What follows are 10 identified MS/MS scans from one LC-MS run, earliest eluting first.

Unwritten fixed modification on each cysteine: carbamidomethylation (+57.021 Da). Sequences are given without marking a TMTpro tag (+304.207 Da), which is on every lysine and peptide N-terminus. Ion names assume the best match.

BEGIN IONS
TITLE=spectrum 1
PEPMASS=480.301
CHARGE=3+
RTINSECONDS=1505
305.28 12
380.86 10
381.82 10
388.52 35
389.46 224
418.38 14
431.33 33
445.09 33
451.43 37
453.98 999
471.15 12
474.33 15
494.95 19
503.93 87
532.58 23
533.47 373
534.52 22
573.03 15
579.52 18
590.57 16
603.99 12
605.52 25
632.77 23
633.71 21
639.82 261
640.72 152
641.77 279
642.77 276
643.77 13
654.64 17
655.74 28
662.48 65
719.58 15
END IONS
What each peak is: y1 +K = 451.43 | y4 2+ +GLR = 389.46 | y5 2+ +E = 453.98 | b2 +LD = 533.47 | b3 +E = 662.48 | b2 iso1 = 534.52
Interpretation: LDEGLRK [98%]
Monoisotopic mass: 1437.8801 Da; Backbone bonds with an ion: 3 of 6; Protein: E3 ubiquitin-protein ligase HUWE1 (HUWE1, Q7Z6Z7); Order taken from the database: L1-D2, G4-R6

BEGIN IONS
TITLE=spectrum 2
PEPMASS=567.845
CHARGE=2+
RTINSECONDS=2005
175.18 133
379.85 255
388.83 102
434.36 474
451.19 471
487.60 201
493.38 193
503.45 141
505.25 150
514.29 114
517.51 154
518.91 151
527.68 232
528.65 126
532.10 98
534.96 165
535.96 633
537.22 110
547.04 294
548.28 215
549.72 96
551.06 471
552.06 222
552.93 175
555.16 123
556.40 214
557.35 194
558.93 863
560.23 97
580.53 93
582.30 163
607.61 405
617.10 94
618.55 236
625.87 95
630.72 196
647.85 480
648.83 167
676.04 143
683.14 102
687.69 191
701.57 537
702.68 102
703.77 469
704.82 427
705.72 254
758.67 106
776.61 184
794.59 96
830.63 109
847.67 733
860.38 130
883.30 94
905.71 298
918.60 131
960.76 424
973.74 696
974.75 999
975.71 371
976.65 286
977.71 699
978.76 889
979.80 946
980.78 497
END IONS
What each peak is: y1 +R = 175.18 | y5 = 517.51 | y7 +AL = 701.57 | b1 +E = 434.36 | b3 +AL = 618.55 | b5 +SA = 776.61 | b6 +A = 847.67 | b7 +L = 960.76 | b5-H2O = 758.67 | parent-H2O 2+ = 558.93 | y7 iso1 = 702.68
Interpretation: EALSAALR [99%]
Monoisotopic mass: 1133.6729 Da; Backbone bonds with an ion: 5 of 7; Protein: CDK5 regulatory subunit-associated protein 2 (CDK5RAP2, Q96SN8); Order taken from the database: A2-L3, S4-A5

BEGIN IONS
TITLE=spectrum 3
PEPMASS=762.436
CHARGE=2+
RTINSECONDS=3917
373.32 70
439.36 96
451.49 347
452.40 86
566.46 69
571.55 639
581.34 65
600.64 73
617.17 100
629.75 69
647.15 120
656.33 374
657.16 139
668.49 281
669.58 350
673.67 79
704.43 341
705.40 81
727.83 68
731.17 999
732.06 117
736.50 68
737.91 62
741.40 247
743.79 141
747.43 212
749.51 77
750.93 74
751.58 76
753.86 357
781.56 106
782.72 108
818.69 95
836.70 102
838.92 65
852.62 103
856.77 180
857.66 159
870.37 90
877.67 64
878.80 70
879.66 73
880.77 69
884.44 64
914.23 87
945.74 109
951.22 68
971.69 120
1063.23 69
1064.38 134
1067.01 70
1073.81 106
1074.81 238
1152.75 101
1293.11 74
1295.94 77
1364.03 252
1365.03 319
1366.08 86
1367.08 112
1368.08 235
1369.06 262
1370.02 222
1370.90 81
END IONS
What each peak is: y1 +K = 451.49 | y4 +IYE = 856.77 | y5 +D = 971.69 | b1 +F = 452.40 | b3 +TD = 668.49 | b4 +I = 781.56 | b6 +YE = 1073.81 | parent-H2O 2+ = 753.86
Interpretation: FTDIYEK [90%]
Monoisotopic mass: 1522.8528 Da; Backbone bonds with an ion: 5 of 6; Protein: Meiosis regulator and mRNA stability factor 1 (MARF1, Q9Y4F3); Order taken from the database: Y5-E6

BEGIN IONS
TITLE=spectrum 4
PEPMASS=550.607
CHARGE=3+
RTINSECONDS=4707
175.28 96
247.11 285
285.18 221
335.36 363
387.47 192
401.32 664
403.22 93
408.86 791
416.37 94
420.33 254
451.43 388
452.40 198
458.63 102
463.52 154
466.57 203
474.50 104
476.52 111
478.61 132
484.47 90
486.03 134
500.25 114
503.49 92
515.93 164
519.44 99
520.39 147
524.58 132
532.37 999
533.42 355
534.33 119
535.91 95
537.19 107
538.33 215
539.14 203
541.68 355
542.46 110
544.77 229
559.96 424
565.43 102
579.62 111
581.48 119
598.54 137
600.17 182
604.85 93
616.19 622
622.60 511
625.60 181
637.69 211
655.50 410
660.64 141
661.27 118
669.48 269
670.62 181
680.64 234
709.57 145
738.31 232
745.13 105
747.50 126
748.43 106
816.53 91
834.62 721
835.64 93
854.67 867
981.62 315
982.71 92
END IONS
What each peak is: y1 +R = 175.28 | y3 +PE = 401.32 | y4 +M = 532.37 | y5 +H = 669.48 | y5 2+ = 335.36 | y6 2+ +F = 408.86 | y7 2+ +D = 466.57 | y9 2+ +LW = 616.19 | b1 +D = 420.33 | b4 +LWD = 834.62 | b5 +F = 981.62 | b7 2+ +HM = 625.60 | y6 or b4-H2O = 816.53 | parent-H2O 3+ = 544.77 | b4 iso1 = 835.64 | b5 iso1 = 982.71
Interpretation: DLWDFHMPER [99%]
Monoisotopic mass: 1648.7993 Da; Backbone bonds with an ion: 7 of 9; Protein: Synaptonemal complex central element protein 1 (SYCE1, Q8N0S2); Order taken from the database: L2-W3, P8-E9

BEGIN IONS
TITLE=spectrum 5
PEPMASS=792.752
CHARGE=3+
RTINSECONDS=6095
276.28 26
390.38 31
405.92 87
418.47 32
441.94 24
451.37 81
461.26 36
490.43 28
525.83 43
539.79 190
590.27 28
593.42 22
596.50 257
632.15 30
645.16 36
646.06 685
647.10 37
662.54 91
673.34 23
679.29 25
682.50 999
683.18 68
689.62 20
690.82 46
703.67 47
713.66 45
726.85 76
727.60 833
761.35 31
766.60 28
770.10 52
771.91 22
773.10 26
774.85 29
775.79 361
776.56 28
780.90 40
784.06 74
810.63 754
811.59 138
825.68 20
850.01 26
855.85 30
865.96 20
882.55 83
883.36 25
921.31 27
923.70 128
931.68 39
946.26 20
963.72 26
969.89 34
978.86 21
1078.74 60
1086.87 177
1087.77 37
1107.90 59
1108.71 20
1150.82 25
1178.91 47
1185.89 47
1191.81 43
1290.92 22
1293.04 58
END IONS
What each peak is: y6 = 713.66 | y7 +P = 810.63 | y7 2+ = 405.92 | y8 +I = 923.70 | y9 +Y = 1086.87 | y10 +V = 1185.89 | y10 2+ = 593.42 | b4 = 882.55 | b6 +PV = 1078.74 | b6 2+ = 539.79 | b7 +L = 1191.81 | b7 2+ = 596.50 | b8 +V = 1290.92 | b8 2+ = 646.06 | b9 2+ +Y = 727.60 | b10 2+ +I = 784.06 | y7 iso1 = 811.59 | b4 iso1 = 883.36 | y9 iso1 = 1087.77
Interpretation: ECCQPVLVYIPPQAELR [99%]
Monoisotopic mass: 2375.2302 Da; Backbone bonds with an ion: 7 of 16; Protein: Acetyl-CoA carboxylase 1 (ACACA, Q13085); Order taken from the database: E1-Q4, P5-V6, P12-R17

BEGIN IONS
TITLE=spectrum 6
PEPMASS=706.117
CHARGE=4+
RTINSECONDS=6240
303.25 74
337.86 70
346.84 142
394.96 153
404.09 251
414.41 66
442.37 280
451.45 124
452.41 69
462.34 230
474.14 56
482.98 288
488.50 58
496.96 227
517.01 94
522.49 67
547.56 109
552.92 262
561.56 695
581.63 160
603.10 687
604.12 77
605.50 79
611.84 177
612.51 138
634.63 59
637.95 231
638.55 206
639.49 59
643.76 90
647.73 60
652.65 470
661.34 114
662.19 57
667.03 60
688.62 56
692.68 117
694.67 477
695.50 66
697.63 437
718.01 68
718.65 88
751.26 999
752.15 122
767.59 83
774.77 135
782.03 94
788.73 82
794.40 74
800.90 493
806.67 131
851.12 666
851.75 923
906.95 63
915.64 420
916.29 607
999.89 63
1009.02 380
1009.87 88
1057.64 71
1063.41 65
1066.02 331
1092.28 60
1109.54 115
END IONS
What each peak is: y4 = 462.34 | y9 2+ = 517.01 | y10 2+ +E = 581.63 | y11 2+ +L = 637.95 | y12 2+ +I = 694.67 | y13 2+ +L = 751.26 | y14 2+ +V = 800.90 | y15 2+ +T = 851.12 | y16 2+ +E = 915.64 | y17 2+ +W = 1009.02 | y18 2+ +N = 1066.02 | y19 2+ +S = 1109.54 | b1 +H = 442.37 | b2 +Y = 605.50 | b2 2+ = 303.25 | b3 2+ +S = 346.84 | b4 2+ +N = 404.09 | b5 2+ +W = 496.96 | b6 2+ +E = 561.56 | b7 2+ +T = 611.84 | b8 2+ +V = 661.34 | b9 2+ +L = 718.01 | b10 2+ +I = 774.77 | a1 = 414.41
Interpretation: HYSNWETVLILEELRGDEGTR [99%]
Monoisotopic mass: 2820.4367 Da; Backbone bonds with an ion: 13 of 20; Protein: 5'-nucleotidase domain-containing protein 1 (NT5DC1, Q5TFE4); Order taken from the database: E13-D17, E18-R21

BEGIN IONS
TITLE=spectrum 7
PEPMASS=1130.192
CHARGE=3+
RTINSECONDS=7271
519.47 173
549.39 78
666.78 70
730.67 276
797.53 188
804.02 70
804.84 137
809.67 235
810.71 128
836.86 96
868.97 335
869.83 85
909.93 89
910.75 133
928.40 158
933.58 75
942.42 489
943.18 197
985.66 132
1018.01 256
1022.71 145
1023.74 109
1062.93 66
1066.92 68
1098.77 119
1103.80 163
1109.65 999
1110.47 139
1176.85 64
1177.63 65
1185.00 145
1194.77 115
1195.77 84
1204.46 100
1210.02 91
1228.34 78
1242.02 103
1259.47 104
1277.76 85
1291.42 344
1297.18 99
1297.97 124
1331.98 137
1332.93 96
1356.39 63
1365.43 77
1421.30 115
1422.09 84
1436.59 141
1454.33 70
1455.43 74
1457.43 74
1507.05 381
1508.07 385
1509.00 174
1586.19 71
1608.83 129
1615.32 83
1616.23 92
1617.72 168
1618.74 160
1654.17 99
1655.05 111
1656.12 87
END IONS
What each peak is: y5 = 549.39 | y7 +FI = 809.67 | y9 +NV = 1022.71 | y13 = 1507.05 | y14 +F = 1654.17 | b2 +VD = 519.47 | b4 +YD = 797.53 | b7 +FSY = 1194.77 | b8 +H = 1331.98 | b8 2+ = 666.78 | b9 2+ +Q = 730.67 | b10 2+ +M[+15.9949] = 804.02 | b12 2+ +EF = 942.42 | b7-H2O = 1176.85 | y7 iso1 = 810.71 | y9 iso1 = 1023.74 | b7 iso1 = 1195.77 | b8 iso1 = 1332.93 | y13 iso1 = 1508.07 | y14 iso1 = 1655.05
Interpretation: VDYDFSYHQM[+15.9949]EFPCNINVFITSEGR [90%]
Monoisotopic mass: 3387.5501 Da; Backbone bonds with an ion: 11 of 24; Protein: Mini-chromosome maintenance complex-binding protein (MCMBP, Q9BTE3); Order taken from the database: V1-D2, Y3-D4, F5-Y7, P13-I16, N17-V18, F19-I20, T21-R25

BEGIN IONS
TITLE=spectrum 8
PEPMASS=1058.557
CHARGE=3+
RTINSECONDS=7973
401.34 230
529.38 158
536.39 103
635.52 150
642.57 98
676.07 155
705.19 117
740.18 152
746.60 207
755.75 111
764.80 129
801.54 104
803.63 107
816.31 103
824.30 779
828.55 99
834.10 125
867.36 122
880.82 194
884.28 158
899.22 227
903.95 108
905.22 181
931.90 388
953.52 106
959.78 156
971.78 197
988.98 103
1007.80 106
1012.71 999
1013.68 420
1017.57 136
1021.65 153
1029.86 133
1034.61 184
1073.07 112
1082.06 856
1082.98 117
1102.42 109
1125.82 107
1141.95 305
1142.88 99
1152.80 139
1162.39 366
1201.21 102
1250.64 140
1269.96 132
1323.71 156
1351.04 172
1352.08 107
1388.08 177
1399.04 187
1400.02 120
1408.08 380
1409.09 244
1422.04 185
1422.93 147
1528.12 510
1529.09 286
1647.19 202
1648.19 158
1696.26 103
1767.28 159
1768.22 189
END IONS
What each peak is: y3 +PER = 401.34 | y4 +Q = 529.38 | y5 +L = 642.57 | y6 +W = 828.55 | y8 +PS = 1012.71 | y9 +L = 1125.82 | y11 +PQ = 1351.04 | y12 +G = 1408.08 | y13 2+ +A = 740.18 | y15 +PA = 1647.19 | y15 2+ = 824.30 | y18 2+ +AEE = 988.98 | y21 2+ +GLG = 1102.42 | b3 +GSS = 536.39 | b5 +PL = 746.60 | b6 +G = 803.63 | b8 +PA = 971.78 | b10 +GL = 1141.95 | b12 +GA = 1269.96 | b13 +E = 1399.04 | b14 +E = 1528.12 | b14 2+ = 764.80 | b16 +PA = 1696.26 | b17 +A = 1767.28 | b17 2+ = 884.28 | b21 2+ = 1082.06 | b14-H2O 2+ = 755.75 | b18-H2O 2+ = 903.95 | y8 iso1 = 1013.68 | b10 iso1 = 1142.88 | y11 iso1 = 1352.08 | b13 iso1 = 1400.02 | y12 iso1 = 1409.09 | b14 iso1 = 1529.09 | y15 iso1 = 1648.19 | b17 iso1 = 1768.22
Interpretation: GSSPLGPAGLGAEEPAAGPQLPSWLQPER [99%]
Monoisotopic mass: 3172.6478 Da; Backbone bonds with an ion: 18 of 28; Protein: Protein Mis18-beta (OIP5, O43482); Order taken from the database: G1-S3, P4-L5, P7-A8, G9-L10, P15-A16, P19-Q20, P22-S23, P27-R29

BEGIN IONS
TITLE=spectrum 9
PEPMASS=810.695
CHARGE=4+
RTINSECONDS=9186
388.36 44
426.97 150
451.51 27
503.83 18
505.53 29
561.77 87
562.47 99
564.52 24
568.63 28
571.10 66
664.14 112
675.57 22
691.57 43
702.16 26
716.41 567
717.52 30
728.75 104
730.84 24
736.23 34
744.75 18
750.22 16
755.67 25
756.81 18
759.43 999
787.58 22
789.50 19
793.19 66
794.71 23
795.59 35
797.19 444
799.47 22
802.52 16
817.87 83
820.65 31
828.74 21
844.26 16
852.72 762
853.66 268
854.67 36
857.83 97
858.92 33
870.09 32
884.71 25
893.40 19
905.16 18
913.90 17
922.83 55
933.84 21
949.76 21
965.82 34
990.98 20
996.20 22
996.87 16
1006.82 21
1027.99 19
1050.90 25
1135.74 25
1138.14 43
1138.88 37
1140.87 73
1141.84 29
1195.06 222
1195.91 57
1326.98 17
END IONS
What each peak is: y6 = 755.67 | y7 +P = 852.72 | y7 2+ = 426.97 | y8 +L = 965.82 | y11 2+ +EKE = 828.74 | y14 2+ +WEE = 1050.90 | b4 = 795.59 | b7 +MTI = 1140.87 | b8 2+ +W = 664.14 | b9 2+ +E = 728.75 | b10 2+ +E = 793.19 | b11 2+ +E = 857.83 | b14 2+ +KEL = 1195.06 | y7 iso1 = 853.66 | b7 iso1 = 1141.84
Interpretation: YVVEMTIWEEEKELPPELQIR [99%]
Monoisotopic mass: 3238.7445 Da; Backbone bonds with an ion: 9 of 20; Protein: E3 ubiquitin-protein ligase UBR1 (UBR1, Q8IWV7); Order taken from the database: Y1-E4, M5-I7, K12-E13, P16-R21

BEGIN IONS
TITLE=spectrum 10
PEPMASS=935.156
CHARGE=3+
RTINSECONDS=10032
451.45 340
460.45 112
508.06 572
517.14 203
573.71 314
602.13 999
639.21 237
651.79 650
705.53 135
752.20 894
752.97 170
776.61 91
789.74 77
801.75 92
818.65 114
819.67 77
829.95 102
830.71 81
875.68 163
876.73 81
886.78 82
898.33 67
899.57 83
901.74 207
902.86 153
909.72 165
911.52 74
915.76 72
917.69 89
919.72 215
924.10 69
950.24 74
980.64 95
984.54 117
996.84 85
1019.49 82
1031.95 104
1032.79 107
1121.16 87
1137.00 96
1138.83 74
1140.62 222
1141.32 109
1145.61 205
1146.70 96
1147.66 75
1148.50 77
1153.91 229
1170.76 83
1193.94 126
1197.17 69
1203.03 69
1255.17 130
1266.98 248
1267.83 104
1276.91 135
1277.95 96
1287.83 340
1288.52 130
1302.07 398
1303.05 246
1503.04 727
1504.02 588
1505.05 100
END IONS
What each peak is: y7 = 789.74 | y11 = 1276.91 | y11 2+ = 639.21 | y13 +PE = 1503.04 | y13 2+ = 752.20 | y14 2+ +V = 801.75 | y15 2+ +G = 829.95 | y16 2+ +I = 886.78 | b4 = 705.53 | b5 +I = 818.65 | b6 +T = 919.72 | b7 +I = 1032.79 | b8 2+ +I = 573.71 | b9 +G = 1203.03 | b9 2+ = 602.13 | b10 +V = 1302.07 | b10 2+ = 651.79 | y21-H2O 2+ = 1148.50 | b6-H2O = 901.74 | b5 iso1 = 819.67 | b6-H2O iso1 = 902.86 | y11 iso1 = 1277.95 | b10 iso1 = 1303.05 | y13 iso1 = 1504.02
Interpretation: EGDVITIIGVPEPGWFEGELEGR [90%]
Monoisotopic mass: 2802.4401 Da; Backbone bonds with an ion: 9 of 22; Protein: Dynamin-binding protein (DNMBP, Q6XZF7); Order taken from the database: E1-V4, P11-E12, P13-F16, E17-R23

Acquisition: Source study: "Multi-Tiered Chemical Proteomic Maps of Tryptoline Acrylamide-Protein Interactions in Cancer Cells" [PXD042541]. Sample: Homo sapiens. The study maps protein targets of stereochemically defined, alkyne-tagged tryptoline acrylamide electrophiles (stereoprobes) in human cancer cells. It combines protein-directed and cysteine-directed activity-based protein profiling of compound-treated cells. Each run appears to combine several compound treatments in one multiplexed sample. Recorded for this sample: strain: Ramos; material: cells. Digestion enzyme: trypsin. Fragmentation was carried out by CID. Fragment masses are of low resolution, good to about 0.5 m/z.